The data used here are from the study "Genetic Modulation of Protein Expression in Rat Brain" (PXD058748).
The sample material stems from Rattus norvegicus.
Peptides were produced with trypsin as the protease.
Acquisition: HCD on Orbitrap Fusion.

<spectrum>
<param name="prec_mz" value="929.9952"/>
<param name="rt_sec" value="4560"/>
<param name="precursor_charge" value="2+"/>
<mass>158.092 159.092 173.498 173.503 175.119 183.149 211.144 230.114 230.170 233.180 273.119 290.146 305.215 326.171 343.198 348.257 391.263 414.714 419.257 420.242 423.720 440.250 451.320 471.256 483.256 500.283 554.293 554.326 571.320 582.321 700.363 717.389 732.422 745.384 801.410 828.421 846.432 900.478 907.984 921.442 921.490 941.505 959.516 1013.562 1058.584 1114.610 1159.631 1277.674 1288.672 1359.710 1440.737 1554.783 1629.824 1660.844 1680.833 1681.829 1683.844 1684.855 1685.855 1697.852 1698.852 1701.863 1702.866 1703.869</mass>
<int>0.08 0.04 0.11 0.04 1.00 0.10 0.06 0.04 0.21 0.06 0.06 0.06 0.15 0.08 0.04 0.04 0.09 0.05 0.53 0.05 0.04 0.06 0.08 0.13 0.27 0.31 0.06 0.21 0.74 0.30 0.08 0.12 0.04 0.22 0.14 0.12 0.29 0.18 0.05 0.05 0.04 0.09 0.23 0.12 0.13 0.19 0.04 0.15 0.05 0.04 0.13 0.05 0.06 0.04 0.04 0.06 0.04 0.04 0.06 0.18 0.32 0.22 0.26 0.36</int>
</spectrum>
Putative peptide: [TMTpro]-NYYTIVTEAPLDR
Probability correct: 0.99
Formula: C78[13C]7H132N18[15N]2O26
Calculated mass: 1857.9797 Da
Error: -2.1 ppm
Matched intensity: 69%
Bond coverage: 11 of 12
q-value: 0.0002
Residues whose order the peaks leave open: P10-L11
Peak labels:
158.092 → y_1-NH3
175.119 → y_1
183.149 → PL-CO internal
211.144 → PL internal
273.119 → y_2-NH3
290.146 → y_2
305.215 → cleaved tag
326.171 → PLD internal
391.263 → a_1
419.257 → b_1
483.256 → y_4-NH3
500.283 → y_4
554.293 → y_5-NH3
554.326 → a_2
571.320 → y_5
582.321 → b_2
700.363 → y_6
717.389 → a_3
745.384 → b_3
801.410 → y_7
828.421 → b_4-H2O
846.432 → b_4
900.478 → y_8
921.490 → precursor-NH3 2+
941.505 → b_5-H2O
959.516 → b_5
1013.562 → y_9
1058.584 → b_6
1114.610 → y_10
1159.631 → b_7
1277.674 → y_11
1288.672 → b_8
1359.710 → b_9
1440.737 → y_12